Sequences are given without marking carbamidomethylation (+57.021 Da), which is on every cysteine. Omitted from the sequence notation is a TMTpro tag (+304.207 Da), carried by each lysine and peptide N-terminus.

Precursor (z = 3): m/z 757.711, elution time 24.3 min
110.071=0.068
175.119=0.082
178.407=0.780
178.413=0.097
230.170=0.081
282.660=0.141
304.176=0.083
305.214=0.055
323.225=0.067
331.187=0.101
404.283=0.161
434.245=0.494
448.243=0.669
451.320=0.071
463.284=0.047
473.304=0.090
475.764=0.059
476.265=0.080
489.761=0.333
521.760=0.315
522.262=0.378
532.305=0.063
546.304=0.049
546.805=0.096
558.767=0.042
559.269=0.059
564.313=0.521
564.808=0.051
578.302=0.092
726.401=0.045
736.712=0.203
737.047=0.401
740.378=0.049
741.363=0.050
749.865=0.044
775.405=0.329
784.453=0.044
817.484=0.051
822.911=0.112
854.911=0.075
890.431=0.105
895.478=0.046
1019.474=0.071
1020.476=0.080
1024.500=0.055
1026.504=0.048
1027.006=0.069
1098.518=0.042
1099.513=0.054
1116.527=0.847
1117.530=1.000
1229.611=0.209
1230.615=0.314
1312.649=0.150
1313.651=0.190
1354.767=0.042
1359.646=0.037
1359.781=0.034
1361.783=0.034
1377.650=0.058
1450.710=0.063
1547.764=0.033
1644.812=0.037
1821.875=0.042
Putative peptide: VCPPHM(ox)LPEDGANLSSAR
Reliability: very high
Runners-up: -
Intensity explained: 58%; Backbone bonds with an ion: 9 of 17; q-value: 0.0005; Protein: Mitochondrial fission factor (MFF, Q9GZY8); Organism: Homo sapiens; Precursor neutral mass: 2270.111 Da; Residues the ladder does not order: P3-H5, G11-A17
Peak labels: 110.071 = imm(H) | 175.119 = y1 | 305.214 = whole tag | 404.283 = b1 | 448.243 = b5++ | 521.760 = b6++ | 522.262 = b6++ isotope | 546.304 = b2-H2O | 558.767 = y11++ | 564.313 = b2 | 578.302 = b7++ | 775.405 = y8 | 890.431 = y9 | 895.478 = b5 | 1019.474 = y10 | 1020.476 = y10 isotope | 1024.500 = b6-H2O | 1098.518 = y11-H2O | 1099.513 = y11-H2O isotope | 1116.527 = y11 | 1117.530 = y11 isotope | 1229.611 = y12 | 1230.615 = y12 isotope | 1312.649 = y13-CH4SO | 1313.651 = y13-CH4SO isotope

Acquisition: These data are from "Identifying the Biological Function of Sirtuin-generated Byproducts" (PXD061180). The specimen is from Homo sapiens. Recorded for this sample: strain: HCT116; material: cell lysate; extract: soluble fraction after 48-58 °C heat gradient; multiplexed treatments: water control, O-acetyl-ADP-ribose, ADP-ribose, nicotinamide, NAD, AMP (1 mM each). Cleavage enzyme: trypsin. MS2 spectra: HCD, acquired on Orbitrap Fusion Lumos.